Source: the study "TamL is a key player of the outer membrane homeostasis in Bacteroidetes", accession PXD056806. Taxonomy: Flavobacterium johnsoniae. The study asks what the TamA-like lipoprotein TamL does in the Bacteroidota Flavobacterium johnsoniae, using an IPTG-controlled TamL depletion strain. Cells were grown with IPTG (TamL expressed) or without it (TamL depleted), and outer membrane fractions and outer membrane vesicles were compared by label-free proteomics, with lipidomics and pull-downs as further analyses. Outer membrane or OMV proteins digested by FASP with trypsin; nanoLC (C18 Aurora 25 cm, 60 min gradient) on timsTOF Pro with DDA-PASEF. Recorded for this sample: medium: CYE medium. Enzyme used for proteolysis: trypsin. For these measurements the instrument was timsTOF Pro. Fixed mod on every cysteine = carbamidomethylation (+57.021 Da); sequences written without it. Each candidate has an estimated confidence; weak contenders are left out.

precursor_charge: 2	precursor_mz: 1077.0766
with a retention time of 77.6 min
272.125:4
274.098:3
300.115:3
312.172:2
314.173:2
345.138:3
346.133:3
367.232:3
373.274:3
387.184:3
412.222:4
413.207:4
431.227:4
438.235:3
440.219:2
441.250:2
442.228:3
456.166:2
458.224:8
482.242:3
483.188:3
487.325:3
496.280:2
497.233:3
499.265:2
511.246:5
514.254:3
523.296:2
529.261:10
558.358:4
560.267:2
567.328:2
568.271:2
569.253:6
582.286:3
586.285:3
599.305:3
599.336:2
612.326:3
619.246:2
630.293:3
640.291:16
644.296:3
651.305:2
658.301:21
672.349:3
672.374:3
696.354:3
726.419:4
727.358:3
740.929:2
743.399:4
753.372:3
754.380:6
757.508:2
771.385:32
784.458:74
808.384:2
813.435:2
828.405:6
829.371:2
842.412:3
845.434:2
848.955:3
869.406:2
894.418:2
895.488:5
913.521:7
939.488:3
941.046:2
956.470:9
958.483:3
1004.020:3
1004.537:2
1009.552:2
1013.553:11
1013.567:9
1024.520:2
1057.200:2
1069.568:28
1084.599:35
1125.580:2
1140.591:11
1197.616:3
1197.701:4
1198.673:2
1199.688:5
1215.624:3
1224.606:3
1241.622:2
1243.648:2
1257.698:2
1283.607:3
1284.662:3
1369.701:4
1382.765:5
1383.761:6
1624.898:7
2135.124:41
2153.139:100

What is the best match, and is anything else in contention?
TGDALAELGQLATQPEANIIK (secure, 99%)

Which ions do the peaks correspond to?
{"y_3": 373.274, "y_4": 487.325, "y_5": 558.358, "y_7": 784.458, "y_9": 1013.567, "y_10": 1084.599, "y_11": 1197.701, "y_11 2+": 599.336, "y_13": 1382.765, "y_15": 1624.898, "b_3": 274.098, "b_4": 345.138, "b_5": 458.224, "b_6": 529.261, "b_7": 658.301, "b_8": 771.385, "b_9": 828.405, "b_10": 956.470, "b_11": 1069.568, "b_12": 1140.591, "b_13": 1241.622, "b_14": 1369.701, "y_8-NH3": 895.488, "b_5-H2O": 440.219, "b_6-H2O": 511.246, "b_7-H2O": 640.291, "b_8-H2O": 753.372, "b_13-NH3": 1224.606, "precursor": 2153.139, "internal-LAE": 314.173, "y_13 iso1": 1383.761}

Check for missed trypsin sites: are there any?
No.

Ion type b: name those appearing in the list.
b3, b4, b5, b6, b7, b8, b9, b10, b11, b12, b13 and b14.

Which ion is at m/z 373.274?
What appears at m/z 373.274 is y_3, namely the last 3 residues (IIK), charge 1+.

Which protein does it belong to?
Isocitrate dehydrogenase [NADP] (SAMN05444388_10679, A0A1M5PWD0), residues 63 to 83.